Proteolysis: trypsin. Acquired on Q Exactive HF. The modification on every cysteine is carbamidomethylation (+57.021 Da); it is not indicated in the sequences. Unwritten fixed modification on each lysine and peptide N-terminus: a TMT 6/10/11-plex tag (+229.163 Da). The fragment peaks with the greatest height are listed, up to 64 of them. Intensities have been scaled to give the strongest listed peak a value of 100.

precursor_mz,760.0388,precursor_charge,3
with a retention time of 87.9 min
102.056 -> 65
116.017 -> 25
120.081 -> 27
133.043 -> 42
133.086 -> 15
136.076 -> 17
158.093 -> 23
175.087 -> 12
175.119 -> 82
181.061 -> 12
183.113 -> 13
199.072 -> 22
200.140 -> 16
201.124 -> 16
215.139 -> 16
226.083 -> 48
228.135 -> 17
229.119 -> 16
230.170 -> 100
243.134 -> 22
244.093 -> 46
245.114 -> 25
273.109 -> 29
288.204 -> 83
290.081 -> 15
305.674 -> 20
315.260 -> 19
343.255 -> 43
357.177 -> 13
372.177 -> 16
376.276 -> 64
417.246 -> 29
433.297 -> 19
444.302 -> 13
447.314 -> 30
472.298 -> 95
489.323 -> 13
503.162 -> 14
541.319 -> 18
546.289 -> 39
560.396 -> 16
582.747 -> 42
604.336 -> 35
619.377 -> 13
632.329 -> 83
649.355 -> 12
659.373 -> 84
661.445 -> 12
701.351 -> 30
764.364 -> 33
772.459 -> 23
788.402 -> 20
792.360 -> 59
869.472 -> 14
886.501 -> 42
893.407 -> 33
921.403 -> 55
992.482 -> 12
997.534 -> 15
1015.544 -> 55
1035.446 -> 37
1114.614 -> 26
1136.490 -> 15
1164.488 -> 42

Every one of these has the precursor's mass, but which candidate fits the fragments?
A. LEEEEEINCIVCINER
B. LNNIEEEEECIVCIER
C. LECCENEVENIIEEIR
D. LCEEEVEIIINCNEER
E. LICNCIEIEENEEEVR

LECCENEVENIIEEIR, option C. Matched b and y ions: 3 for A, 3 for B, 16 for C, 3 for D and 2 for E.

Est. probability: 99%
Fragment annotation: 102.056 is imm. E | 133.043 is imm. C(cam) | 158.093 is y1-NH3 | 175.119 is y1 | 200.140 is NI-CO internal | 201.124 is EV-CO internal | 215.139 is IE-CO internal | 226.083 is EN-H2O internal | 228.135 is NI internal | 229.119 is EV internal | 230.170 is tag ion | 243.134 is IE internal | 244.093 is EN internal | 288.204 is y2 | 290.081 is EC internal | 315.260 is a1 | 343.255 is b1 | 357.177 is ENI internal | 372.177 is IEE internal | 417.246 is y3 | 444.302 is a2 | 472.298 is b2 | 546.289 is y4 | 604.336 is a3 | 632.329 is b3 | 659.373 is y5 | 764.364 is a4 | 772.459 is y6 | 792.360 is b4 | 869.472 is y7-NH3 | 886.501 is y7 | 893.407 is a5 | 921.403 is b5 | 997.534 is y8-H2O | 1015.544 is y8 | 1035.446 is b6 | 1114.614 is y9 | 1136.490 is a7 | 1164.488 is b7